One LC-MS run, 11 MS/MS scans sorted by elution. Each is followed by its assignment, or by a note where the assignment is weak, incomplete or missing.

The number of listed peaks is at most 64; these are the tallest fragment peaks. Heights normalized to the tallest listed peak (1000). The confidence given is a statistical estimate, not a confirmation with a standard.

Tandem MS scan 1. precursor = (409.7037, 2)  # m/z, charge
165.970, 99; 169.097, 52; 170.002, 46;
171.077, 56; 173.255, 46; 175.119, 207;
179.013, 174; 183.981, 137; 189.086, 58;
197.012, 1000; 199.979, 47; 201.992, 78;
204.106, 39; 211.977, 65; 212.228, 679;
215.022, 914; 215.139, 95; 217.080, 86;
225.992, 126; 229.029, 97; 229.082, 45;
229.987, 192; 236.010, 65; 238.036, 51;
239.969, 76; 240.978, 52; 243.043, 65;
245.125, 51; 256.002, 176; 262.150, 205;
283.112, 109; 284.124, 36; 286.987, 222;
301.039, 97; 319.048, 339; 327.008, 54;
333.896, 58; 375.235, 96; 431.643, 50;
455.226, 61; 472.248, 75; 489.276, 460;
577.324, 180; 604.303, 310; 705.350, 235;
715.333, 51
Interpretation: (ac)-ATDNLSR
Reliability: very strong, 98%
Explained intensity: 22% | Cleavages seen: 6 of 6 | Observed mass: 817.393 Da
Fragment ions:
y4+: 489.28
y5+: 604.30
y6+: 705.35
y1+: 175.12
y2+: 262.15
y3+: 375.24
y4-NH3+: 472.25
y2-NH3+: 245.13

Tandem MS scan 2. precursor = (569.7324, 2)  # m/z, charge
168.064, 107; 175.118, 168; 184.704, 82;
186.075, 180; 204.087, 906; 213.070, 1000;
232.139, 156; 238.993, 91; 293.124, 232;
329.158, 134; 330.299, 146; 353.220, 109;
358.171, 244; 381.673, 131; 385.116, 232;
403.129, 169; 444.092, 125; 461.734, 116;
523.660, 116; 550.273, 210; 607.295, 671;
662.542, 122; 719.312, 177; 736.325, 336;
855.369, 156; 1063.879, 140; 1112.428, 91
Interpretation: (pyro)-QGSM(ox)EGGFNGR
Reliability: strong, 90%
Explained intensity: 35% | Cleavages seen: 5 of 10 | Observed mass: 1137.450 Da
Fragment ions:
y6+: 607.30
y7+: 736.33
b4-H2O+: 385.12
y5+: 550.27
y7-NH3+: 719.31
b4+: 403.13
y1+: 175.12
y2+: 232.14
y3-NH3+: 329.16

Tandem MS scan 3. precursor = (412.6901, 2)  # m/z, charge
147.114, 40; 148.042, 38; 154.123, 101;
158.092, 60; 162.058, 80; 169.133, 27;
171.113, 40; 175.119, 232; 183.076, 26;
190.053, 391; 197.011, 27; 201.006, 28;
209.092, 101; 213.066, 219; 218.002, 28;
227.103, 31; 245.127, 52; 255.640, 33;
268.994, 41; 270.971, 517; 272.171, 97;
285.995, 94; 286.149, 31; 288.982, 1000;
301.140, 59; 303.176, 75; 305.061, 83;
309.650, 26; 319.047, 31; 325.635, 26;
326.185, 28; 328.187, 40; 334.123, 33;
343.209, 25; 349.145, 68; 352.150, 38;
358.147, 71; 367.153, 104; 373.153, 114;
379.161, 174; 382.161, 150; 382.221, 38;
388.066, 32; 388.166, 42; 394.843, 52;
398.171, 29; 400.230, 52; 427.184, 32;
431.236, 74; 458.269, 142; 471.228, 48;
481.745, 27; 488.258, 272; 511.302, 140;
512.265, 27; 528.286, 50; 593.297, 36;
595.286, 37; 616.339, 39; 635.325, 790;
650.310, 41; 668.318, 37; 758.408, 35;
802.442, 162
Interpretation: (ac)-M(ox)FGQGAR
Reliability: moderate, 80%
Observed mass: 823.366 Da
Fragment ions:
y6+: 635.33
b1+: 190.05
y5+: 488.26
y1+: 175.12
a1+: 162.06
y3+: 303.18
y4+: 431.24
y1-NH3+: 158.09
y5-NH3+: 471.23
y3-NH3+: 286.15
y6-NH3++: 309.65

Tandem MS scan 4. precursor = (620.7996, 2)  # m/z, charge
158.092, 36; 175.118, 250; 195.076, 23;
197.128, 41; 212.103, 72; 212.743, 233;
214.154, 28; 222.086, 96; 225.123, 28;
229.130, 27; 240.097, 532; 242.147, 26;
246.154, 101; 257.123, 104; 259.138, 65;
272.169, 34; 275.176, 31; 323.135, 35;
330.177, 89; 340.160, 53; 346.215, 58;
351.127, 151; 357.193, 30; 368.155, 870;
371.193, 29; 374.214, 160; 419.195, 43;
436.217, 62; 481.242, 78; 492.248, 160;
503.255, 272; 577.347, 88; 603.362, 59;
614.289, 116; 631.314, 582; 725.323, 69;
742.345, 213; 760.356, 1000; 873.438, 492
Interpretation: (pyro)-QQQLEQEQAR
Reliability: very strong, 99%
Explained intensity: 85% | Cleavages seen: 8 of 9 | Observed mass: 1239.585 Da
Fragment ions:
y6+: 760.36
b3+: 368.16
y5+: 631.31
b2+: 240.10
y7+: 873.44
y4+: 503.26
y1+: 175.12
y6-H2O+: 742.35
y8-H2O++: 492.25
y3+: 374.21
b3-NH3+: 351.13
y5-NH3+: 614.29
internal QQ: 257.12
y2+: 246.15
b2-H2O+: 222.09
b4+: 481.24
a2+: 212.10
a3+: 340.16
y1-NH3+: 158.09
internal QLE: 371.19
internal QL-CO: 214.15
y2-NH3+: 229.13
internal QL: 242.15

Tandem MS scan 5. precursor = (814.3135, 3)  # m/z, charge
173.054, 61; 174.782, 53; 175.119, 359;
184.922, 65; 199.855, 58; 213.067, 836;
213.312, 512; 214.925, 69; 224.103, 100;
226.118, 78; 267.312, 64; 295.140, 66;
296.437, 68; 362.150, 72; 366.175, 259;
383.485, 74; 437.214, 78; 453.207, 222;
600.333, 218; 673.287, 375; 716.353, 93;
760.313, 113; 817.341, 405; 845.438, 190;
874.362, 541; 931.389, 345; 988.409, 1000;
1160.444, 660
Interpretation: AGPSAATDGDM(ox)M(ox)GSGDGGGGSGYYDR
Reliability: strong, 90%
Explained intensity: 65% | Cleavages seen: 10 of 25 | Observed mass: 2439.919 Da
Fragment ions:
y10+: 988.41
y12+: 1160.44
y8+: 874.36
y7+: 817.34
y5+: 673.29
y1+: 175.12
y9+: 931.39
b5-H2O+: 366.18
y3+: 453.21
y6+: 760.31
b3+: 226.12
b6-H2O+: 437.21
b4-H2O+: 295.14
internal DG: 173.05

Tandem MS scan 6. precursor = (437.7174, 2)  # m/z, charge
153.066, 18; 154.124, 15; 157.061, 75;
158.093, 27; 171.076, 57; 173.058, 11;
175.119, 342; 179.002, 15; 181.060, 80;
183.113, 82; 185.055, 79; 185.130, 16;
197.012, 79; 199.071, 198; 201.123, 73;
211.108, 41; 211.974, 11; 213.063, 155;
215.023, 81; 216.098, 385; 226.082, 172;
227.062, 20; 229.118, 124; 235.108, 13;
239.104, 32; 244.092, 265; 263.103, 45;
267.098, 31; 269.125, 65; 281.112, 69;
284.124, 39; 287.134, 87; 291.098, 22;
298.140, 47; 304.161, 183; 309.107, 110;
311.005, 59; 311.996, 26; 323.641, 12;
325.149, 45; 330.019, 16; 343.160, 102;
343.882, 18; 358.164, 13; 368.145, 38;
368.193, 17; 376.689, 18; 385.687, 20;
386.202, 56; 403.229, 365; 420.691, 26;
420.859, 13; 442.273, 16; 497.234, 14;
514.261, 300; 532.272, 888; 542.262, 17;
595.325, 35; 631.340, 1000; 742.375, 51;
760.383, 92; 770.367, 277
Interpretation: NEVEVER
Reliability: very strong, 98%
Explained intensity: 69% | Cleavages seen: 6 of 6 | Observed mass: 873.420 Da
Fragment ions:
y5+: 631.34
y4+: 532.27
a2+: 216.10
y3+: 403.23
y1+: 175.12
y4-H2O+: 514.26
b2+: 244.09
y2+: 304.16
b2-H2O+: 226.08
internal EV: 229.12
b3+: 343.16
y6+: 760.38
y2-NH3+: 287.13
internal EV-CO: 201.12
y3-NH3+: 386.20
y6-H2O+: 742.38
b3-H2O+: 325.15
internal EV-H2O: 211.11
y1-NH3+: 158.09

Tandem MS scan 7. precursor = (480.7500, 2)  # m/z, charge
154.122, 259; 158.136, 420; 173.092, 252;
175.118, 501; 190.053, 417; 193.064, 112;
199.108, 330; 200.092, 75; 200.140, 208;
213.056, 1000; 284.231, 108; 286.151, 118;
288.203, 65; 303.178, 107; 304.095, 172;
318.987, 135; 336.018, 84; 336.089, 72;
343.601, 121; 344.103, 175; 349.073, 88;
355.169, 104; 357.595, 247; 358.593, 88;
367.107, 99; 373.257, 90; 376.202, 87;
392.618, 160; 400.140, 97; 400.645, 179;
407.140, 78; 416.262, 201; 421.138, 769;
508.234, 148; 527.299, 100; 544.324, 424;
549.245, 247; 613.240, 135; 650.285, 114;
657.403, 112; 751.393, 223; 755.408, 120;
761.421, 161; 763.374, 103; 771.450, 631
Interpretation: (ac)-M(ox)NIQLQR
Reliability: very strong, 98%
Explained intensity: 29% | Cleavages seen: 6 of 6 | Observed mass: 959.485 Da
Fragment ions:
y6+: 771.45
y1+: 175.12
y4+: 544.32
b1+: 190.05
y3+: 416.26
b2+: 304.10
y2-NH3+: 286.15
y5+: 657.40
y2+: 303.18
y4-NH3+: 527.30

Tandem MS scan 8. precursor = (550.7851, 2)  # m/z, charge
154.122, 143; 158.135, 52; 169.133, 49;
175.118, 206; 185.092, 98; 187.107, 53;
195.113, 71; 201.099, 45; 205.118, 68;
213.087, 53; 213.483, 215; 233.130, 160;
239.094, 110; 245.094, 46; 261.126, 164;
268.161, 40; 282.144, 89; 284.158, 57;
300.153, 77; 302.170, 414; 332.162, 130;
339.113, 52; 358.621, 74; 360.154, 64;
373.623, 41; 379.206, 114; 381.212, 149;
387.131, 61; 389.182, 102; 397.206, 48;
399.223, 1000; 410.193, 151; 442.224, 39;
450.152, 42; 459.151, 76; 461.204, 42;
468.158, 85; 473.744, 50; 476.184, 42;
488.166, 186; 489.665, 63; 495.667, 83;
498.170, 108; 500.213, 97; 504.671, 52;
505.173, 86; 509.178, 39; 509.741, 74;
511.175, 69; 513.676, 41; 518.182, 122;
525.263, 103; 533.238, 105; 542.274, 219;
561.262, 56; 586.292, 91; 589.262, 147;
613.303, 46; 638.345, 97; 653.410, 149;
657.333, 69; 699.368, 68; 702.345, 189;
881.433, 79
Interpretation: M(ox)LAEGALPPSV
Reliability: strong, 95%
Explained intensity: 48% | Cleavages seen: 7 of 10 | Observed mass: 1099.556 Da
Fragment ions:
y4+: 399.22
y3+: 302.17
prec-NH3++: 542.27
b7+: 702.35
b2+: 261.13
a2+: 233.13
y4-H2O+: 381.21
b6+: 589.26
b3+: 332.16
b6-CH4SO+: 525.26
internal PS: 185.09
b7-CH4SO+: 638.35
b5-H2O+: 500.21
internal PPS: 282.14
internal PP: 195.11
y2+: 205.12
y3-H2O+: 284.16
y2-H2O+: 187.11
b4-CH4SO+: 397.21
b4+: 461.20

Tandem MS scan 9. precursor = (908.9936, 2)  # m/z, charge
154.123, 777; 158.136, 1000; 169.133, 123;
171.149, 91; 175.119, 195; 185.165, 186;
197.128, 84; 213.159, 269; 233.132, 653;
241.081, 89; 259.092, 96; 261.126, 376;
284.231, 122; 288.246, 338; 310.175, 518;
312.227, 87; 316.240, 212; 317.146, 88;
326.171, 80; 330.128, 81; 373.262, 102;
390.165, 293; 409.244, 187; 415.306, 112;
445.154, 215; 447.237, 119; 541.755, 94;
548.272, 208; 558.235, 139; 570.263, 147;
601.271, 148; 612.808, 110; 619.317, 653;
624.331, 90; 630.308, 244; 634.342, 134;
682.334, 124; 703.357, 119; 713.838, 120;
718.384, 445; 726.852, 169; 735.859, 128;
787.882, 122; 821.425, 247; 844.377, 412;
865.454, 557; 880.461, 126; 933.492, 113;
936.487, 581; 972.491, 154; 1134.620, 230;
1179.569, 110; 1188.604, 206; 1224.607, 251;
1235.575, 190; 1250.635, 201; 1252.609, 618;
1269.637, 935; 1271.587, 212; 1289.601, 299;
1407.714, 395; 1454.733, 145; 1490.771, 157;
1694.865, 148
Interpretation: unidentified
Observed mass: 1815.973 Da

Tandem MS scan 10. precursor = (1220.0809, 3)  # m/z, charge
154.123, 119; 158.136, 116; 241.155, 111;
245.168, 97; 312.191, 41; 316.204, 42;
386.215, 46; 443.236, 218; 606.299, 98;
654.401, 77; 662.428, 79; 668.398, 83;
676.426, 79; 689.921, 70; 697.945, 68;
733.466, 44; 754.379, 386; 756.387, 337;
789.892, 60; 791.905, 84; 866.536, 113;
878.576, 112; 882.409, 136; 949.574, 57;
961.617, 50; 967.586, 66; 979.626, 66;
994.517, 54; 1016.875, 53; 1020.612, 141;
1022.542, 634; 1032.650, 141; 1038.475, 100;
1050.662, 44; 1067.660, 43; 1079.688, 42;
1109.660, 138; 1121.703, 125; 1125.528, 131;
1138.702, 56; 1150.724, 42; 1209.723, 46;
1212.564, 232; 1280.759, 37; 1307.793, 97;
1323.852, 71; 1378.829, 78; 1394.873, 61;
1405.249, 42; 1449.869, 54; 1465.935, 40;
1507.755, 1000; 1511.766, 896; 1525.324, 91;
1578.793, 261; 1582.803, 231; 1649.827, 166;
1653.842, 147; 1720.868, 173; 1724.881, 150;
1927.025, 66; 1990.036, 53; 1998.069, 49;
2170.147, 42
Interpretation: unassigned
Observed mass: 3657.221 Da

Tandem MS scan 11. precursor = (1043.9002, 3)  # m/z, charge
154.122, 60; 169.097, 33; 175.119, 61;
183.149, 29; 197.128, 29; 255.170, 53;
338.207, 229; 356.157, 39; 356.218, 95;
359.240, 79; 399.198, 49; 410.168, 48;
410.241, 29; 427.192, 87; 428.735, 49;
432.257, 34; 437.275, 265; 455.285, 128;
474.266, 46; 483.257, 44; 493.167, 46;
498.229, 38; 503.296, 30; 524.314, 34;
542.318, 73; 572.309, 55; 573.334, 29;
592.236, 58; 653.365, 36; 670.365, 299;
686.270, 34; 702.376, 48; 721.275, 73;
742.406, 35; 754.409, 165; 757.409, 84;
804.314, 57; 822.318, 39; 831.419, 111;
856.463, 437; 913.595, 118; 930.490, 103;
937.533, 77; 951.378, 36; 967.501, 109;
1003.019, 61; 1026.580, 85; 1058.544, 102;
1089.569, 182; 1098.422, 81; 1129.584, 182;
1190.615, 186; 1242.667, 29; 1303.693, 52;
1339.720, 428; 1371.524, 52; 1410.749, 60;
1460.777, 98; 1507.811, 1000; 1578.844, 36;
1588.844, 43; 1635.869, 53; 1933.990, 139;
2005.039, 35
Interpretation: unknown
Observed mass: 3128.679 Da

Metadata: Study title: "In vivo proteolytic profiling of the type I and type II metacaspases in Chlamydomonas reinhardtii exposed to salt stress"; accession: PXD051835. Organism of origin: Chlamydomonas reinhardtii. The study maps in vivo protease substrates of the two metacaspases (type I and type II) of the green alga Chlamydomonas reinhardtii under standard conditions and salt stress. Wild type and each metacaspase mutant were differentially labelled at protein N-termini, mixed 1:1, and N-terminal peptides enriched, giving four mixed samples (two mutants by two conditions). Protease for the digest: trypsin. Data acquired on Q Exactive HF.